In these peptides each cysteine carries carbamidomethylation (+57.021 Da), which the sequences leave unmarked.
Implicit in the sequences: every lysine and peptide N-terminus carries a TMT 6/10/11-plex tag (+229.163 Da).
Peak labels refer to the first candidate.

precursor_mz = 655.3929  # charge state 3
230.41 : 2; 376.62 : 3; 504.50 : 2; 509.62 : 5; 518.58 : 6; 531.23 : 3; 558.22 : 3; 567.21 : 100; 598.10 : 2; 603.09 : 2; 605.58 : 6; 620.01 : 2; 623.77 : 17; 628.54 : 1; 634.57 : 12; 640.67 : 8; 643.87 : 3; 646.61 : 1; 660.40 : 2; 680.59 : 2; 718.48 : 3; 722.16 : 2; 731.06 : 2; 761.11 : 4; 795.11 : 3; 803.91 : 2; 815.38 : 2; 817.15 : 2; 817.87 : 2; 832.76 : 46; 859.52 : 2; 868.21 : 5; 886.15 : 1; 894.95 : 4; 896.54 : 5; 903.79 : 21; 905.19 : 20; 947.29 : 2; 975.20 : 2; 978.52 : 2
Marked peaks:
- y2 +QK, 504.50
- y3 +T, 605.58
- y4 +I, 718.48
- y5 +N, 832.76
- y9^2+, 761.11
- y10^2+ +L, 817.87
- b3 +TLS, 531.23
- b5^2+ +EK, 509.62
- b6^2+ +N[Deamidated], 567.21
- b7^2+ +N, 623.77
- b8^2+ +I, 680.59
- b10^2+ +TQ, 795.11
Candidate: TLSEKN[Deamidated]NITQK
Assignment confidence: moderate
Close rivals: TLSEKNN[Deamidated]ITQK (very weak)
Too few site-determining ions to place the modification firmly.
From protein: DNA-dependent protein kinase catalytic subunit (PRKDC, P78527) | Neutral mass: 1963.157 Da

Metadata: The sample was obtained from Homo sapiens. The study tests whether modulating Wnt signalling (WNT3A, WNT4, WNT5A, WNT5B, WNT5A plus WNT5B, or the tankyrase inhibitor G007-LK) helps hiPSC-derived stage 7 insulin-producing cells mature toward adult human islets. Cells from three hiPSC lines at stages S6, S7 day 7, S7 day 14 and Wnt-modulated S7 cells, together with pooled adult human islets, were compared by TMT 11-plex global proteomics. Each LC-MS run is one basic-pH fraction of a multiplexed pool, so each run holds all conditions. Experimental condition: run type: fraction series; material: hiPSC-derived pancreatic endocrine cells and adult pancreatic islets (mixed in TMT pool); extract: basic pH reversed-phase peptide fraction. Protein cleavage by trypsin. The instrument was Orbitrap Fusion, and the fragmentation method was CID. Fragment masses are of low resolution, good to about 0.5 m/z.